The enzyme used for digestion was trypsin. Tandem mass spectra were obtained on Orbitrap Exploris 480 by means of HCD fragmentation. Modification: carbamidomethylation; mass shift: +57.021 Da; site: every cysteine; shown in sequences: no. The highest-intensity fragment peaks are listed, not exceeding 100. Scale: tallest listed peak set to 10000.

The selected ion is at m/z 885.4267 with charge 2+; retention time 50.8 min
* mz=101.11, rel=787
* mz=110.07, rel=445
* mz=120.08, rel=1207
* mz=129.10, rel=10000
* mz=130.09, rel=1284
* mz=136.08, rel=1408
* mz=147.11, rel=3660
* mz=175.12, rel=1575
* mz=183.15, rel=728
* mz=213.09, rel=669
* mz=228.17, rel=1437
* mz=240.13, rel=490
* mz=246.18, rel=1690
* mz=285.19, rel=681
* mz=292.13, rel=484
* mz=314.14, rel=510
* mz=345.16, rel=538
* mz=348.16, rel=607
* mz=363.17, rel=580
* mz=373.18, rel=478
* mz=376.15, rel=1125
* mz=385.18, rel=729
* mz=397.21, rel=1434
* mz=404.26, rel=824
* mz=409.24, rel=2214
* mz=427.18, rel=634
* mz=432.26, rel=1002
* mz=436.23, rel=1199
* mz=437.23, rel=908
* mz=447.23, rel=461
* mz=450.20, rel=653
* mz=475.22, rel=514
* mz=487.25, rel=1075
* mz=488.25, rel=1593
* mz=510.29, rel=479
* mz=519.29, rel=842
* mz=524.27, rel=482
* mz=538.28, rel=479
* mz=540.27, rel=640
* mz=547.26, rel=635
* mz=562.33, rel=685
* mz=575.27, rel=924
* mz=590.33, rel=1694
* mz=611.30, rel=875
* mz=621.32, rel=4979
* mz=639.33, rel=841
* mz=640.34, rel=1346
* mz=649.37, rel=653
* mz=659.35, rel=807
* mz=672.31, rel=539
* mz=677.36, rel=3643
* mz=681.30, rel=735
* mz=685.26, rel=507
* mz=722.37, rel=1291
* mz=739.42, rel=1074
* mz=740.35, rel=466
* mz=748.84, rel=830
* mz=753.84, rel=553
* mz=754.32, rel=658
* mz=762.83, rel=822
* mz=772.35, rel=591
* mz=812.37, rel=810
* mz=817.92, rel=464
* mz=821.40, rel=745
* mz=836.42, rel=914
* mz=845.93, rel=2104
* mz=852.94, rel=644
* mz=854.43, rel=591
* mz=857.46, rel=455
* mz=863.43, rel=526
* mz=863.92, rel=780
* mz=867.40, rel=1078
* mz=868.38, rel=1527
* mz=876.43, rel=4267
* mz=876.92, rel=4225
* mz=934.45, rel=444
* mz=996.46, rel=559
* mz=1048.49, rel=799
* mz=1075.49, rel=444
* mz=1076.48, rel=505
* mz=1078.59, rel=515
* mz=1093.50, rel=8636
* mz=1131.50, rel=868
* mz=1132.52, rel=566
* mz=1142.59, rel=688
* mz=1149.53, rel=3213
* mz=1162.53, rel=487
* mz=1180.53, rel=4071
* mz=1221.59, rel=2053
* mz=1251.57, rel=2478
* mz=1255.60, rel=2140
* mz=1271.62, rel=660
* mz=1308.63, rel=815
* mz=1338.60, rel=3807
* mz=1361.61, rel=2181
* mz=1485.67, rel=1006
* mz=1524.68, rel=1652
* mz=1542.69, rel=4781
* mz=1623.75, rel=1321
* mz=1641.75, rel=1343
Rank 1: KVGFSASPCNTPDYVK (99%)
Modified residues: only the fixed ones | Chemical formula: C78H120N20O25S | Matched intensity: 72% | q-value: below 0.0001 | Residues whose order the peaks leave open: none
Identified fragments: 101.11 -> a1; 120.08 -> imm. F; 129.10 -> y1-H2O; 130.09 -> y1-NH3; 136.08 -> imm. Y; 147.11 -> y1; 213.09 -> PD internal; 228.17 -> b2; 246.18 -> y2; 285.19 -> b3; 292.13 -> GFS internal; 363.17 -> GFSA internal; 376.15 -> PDY internal; 404.26 -> a4; 409.24 -> y3; 432.26 -> b4; 475.22 -> PDYV internal; 519.29 -> b5; 524.27 -> y4; 547.26 -> y9²⁺; 562.33 -> a6; 575.27 -> b11²⁺; 590.33 -> b6; 621.32 -> y5; 649.37 -> a7; 659.35 -> b7-H2O; 672.31 -> b13-H2O²⁺; 677.36 -> b7; 681.30 -> b13²⁺; 685.26 -> PCNTPD internal; 722.37 -> y6; 753.84 -> b14-H2O²⁺; 754.32 -> b14-NH3²⁺; 762.83 -> b14²⁺; 812.37 -> b15²⁺; 836.42 -> y7; 876.43 -> parent-H2O²⁺; 876.92 -> parent-NH3²⁺; 934.45 -> b9; 996.46 -> y8; 1048.49 -> b10; 1075.49 -> y9-H2O; 1076.48 -> y9-NH3; 1093.50 -> y9; 1132.52 -> b11-NH3; 1149.53 -> b11; 1162.53 -> y10-H2O; 1180.53 -> y10; 1251.57 -> y11; 1338.60 -> y12; 1361.61 -> b13; 1485.67 -> y13; 1524.68 -> b14; 1542.69 -> y14; 1623.75 -> b15; 1641.75 -> y15